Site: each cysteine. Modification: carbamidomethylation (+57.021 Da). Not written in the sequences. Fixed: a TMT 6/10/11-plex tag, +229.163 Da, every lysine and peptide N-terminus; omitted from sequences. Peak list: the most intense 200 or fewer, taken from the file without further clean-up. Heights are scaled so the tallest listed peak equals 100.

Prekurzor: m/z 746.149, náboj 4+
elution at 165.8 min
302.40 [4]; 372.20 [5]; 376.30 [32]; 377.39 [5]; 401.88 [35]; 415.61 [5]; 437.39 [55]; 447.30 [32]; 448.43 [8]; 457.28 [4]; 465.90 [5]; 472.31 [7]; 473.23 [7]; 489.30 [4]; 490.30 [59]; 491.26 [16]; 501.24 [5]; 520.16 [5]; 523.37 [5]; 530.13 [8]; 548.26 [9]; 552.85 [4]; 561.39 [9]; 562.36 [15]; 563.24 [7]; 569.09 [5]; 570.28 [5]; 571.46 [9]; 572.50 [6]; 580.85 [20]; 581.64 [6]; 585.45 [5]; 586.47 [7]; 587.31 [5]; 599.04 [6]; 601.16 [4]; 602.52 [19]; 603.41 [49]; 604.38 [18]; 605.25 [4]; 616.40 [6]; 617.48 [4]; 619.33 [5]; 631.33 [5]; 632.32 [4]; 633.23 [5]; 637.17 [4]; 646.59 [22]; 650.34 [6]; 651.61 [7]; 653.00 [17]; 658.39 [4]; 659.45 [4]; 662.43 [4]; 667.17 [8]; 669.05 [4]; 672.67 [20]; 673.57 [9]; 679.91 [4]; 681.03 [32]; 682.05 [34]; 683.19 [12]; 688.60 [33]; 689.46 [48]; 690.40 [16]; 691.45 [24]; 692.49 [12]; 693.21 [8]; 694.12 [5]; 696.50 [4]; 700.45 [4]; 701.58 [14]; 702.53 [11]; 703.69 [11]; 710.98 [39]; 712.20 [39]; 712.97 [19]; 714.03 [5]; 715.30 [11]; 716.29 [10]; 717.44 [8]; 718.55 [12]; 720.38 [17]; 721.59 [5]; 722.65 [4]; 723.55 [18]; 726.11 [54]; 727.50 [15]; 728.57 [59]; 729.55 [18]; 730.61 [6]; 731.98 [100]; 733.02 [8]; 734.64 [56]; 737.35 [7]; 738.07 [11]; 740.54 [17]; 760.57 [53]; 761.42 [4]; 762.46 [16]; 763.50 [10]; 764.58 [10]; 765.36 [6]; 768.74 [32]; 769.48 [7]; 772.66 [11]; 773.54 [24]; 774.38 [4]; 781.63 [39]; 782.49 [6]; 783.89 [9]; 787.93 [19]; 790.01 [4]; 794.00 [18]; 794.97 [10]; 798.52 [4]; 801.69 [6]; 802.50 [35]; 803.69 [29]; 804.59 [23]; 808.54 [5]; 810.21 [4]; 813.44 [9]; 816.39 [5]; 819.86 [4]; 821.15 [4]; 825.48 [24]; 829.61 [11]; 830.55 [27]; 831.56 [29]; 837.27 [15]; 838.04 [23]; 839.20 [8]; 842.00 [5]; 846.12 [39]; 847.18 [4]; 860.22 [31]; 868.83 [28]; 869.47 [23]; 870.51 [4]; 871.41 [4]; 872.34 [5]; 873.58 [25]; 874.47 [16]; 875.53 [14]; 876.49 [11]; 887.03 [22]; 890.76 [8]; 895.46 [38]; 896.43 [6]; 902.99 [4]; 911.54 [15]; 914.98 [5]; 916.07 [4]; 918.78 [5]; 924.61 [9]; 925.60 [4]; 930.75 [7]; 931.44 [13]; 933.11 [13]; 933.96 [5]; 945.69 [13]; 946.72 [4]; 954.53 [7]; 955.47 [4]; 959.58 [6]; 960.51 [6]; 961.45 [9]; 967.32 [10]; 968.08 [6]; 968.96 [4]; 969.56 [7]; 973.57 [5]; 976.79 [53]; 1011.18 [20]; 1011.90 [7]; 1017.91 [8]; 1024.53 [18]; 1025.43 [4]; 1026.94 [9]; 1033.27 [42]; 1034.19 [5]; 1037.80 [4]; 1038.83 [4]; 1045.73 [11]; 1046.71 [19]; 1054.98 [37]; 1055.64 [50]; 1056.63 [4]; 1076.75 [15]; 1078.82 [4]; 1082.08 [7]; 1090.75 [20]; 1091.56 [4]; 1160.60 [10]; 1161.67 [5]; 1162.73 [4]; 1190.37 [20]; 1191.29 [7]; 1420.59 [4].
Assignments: 376.30 y1 +K; 603.41 y3 +LN; 830.55 y5 +NI; 961.45 y6 +M; 602.52 y8^2 +EL; 653.00 y9^2 +T; 688.60 y10^2 +A; 731.98 y11^2 +S; 781.63 y12^2 +V; 846.12 y13^2 +E; 911.54 y14^2 +M; 1054.98 y17^2 +GDD; 1090.75 y18^2 +A; 561.39 b3 +LFA; 689.46 b4 +Q; 802.50 b5 +L; 873.58 b6 +A; 1160.60 b9 +GDD; 710.98 b11^2 +ME; 760.57 b12^2 +V; 1011.18 b17^2; 1076.75 b18^2 +M; 1190.37 b20^2 +NI; 490.30 y2 or b2; 377.39 y1 13C; 604.38 y3 13C; 690.40 b4 13C; 874.47 b6 13C; 1161.67 b9 13C
Call: LFAQLAGDDMEVSATELMNILNK [99%]
Modified residues: only the fixed ones | Backbone bonds with an ion: 15 of 22 | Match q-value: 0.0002 | Organism: Homo sapiens | Measured neutral mass: 2980.567 Da | Residues whose order the peaks leave open: L1-A3, G7-D9, E16-L17, N19-I20, L21-N22

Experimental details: The material is from Homo sapiens. The sample: fraction: 2. Proteins were cut into peptides with trypsin. Instrument: Orbitrap Fusion Lumos, CID. Expect fragment mass errors of up to 0.5 m/z.